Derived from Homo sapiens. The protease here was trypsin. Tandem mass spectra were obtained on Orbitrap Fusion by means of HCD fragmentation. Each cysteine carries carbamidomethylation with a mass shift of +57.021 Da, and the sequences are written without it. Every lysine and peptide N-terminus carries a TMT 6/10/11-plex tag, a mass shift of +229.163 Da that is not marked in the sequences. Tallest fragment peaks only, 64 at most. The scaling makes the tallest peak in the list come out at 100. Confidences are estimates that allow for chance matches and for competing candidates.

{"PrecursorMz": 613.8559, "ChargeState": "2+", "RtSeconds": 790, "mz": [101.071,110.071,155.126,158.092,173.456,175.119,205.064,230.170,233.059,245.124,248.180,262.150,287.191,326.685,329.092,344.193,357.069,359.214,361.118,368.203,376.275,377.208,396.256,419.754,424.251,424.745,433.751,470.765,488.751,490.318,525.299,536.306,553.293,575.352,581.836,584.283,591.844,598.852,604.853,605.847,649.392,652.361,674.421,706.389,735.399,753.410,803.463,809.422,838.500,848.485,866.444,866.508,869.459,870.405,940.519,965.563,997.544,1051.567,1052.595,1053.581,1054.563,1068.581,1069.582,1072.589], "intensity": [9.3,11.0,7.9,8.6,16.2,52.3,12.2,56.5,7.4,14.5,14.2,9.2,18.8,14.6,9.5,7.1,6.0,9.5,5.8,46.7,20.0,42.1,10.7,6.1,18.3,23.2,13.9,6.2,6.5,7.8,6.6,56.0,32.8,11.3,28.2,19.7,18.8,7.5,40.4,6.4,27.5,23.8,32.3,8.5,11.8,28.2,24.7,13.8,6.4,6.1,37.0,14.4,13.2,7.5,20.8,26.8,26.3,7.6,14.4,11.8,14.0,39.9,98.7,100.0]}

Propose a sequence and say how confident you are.
GHEVTLVSR
Estimated probability: 0.99

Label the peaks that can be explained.
110.071: Imm-H; 158.092: y1-NH3; 175.119: y1; 230.170: cleaved tag; 245.124: y2-NH3; 262.150: y2; 287.191: b1; 326.685: b4(2+); 344.193: y3-NH3; 368.203: b5-H2O(2+); 377.208: b5(2+); 396.256: a2; 424.251: b2; 424.745: b6-H2O(2+); 433.751: b6(2+); 470.765: y8(2+); 525.299: a3; 553.293: b3; 575.352: y5; 604.853: precursor-H2O(2+); 652.361: b4; 674.421: y6; 735.399: b5-H2O; 753.410: b5; 803.463: y7; 848.485: b6-H2O; 940.519: y8; 965.563: b7; 1052.595: b8

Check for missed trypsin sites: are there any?
No site was missed.